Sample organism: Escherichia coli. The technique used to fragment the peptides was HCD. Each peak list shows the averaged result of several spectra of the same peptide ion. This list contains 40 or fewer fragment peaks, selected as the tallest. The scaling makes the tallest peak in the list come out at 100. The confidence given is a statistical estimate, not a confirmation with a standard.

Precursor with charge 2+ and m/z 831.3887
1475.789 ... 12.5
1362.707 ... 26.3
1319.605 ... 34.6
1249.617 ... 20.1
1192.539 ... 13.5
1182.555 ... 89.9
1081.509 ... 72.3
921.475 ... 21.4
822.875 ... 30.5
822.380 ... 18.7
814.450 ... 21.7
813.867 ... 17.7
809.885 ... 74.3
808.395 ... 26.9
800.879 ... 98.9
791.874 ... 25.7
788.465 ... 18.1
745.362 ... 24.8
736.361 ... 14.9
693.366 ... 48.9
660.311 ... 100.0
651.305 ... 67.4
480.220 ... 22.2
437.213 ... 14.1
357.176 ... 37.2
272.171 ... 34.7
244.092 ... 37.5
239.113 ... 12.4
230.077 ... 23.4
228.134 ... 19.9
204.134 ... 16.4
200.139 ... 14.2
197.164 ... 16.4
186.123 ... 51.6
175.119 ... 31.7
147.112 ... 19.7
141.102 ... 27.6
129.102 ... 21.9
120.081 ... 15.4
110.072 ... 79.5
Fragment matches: 175.119 y1; 693.366 y6; 808.395 y7; 921.475 y8; 1081.509 y9; 1182.555 y10; 1319.605 y11; 660.311 y11^2+; 745.362 y13^2+; 230.077 b2; 480.220 b4; 651.305 y11-H2O^2+; 736.361 y13-H2O^2+; 822.380 prec-H2O^2+; 822.875 prec-NH3^2+; 239.113 HT internal; 110.072 imm H; 120.081 imm F
Proposed sequence: [+43.0058]-EGIHTC[+57.0215]LDTNGFVR (0.99)
Elemental formula: C69H108N22O24S | Share of listed intensity explained: 53% | Source protein: Pyruvate formate-lyase 1-activating enzyme (pflA, P0A9N4) | Residues whose order the peaks leave open: T9-V13